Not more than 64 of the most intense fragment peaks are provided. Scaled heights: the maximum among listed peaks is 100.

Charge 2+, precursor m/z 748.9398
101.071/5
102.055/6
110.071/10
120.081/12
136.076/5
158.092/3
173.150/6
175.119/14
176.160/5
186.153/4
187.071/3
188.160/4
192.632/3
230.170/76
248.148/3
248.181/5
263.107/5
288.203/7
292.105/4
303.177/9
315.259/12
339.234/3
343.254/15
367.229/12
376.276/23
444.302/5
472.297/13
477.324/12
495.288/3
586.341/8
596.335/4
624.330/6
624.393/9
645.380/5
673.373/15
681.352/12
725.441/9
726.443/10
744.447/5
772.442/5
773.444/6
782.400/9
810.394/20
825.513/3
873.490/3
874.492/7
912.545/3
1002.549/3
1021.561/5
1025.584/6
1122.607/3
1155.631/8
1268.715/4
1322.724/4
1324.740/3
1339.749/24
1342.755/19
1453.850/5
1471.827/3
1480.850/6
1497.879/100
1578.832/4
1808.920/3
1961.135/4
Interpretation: (+229.16)-LENSVTFTK(+229.16)
Estimated confidence: firm
Other candidates: nothing close
Intensity explained: 39%
Backbone bonds with an ion: 8 of 8
Protein match: Transmembrane protease serine 11D (TMPRSS11D, O60235)
Location: 278-286
Interpreted peaks:
y1 +K(+229.16) 376.276
y2 +T 477.324
y3 +F 624.393
y4 +T 725.441
y7 +NSV 1025.584
b1 +(+229.16)-L 343.254
b2 +E 472.297
b3 +N 586.341
b4 +S 673.373
b5 +V 772.442
b6 +T 873.490
b7-H2O 1002.549
a1 315.259
a2 444.302
a4 645.380
a5 744.447
imm(E) 102.055
imm(F) 120.081
tag ion 230.170

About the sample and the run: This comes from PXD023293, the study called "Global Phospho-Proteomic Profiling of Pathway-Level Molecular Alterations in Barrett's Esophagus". Sample organism: Homo sapiens. Experimental condition: material: esophageal biopsy; multiplexed: Barrett's esophagus, paired adjacent normal and non-Barrett's control biopsies. Peptides were produced with trypsin as the protease. The experiment used Q Exactive HF-X as its mass spectrometer. The peak lists were processed by MaxQuant, which moves fragments of known charge to their 1+ m/z.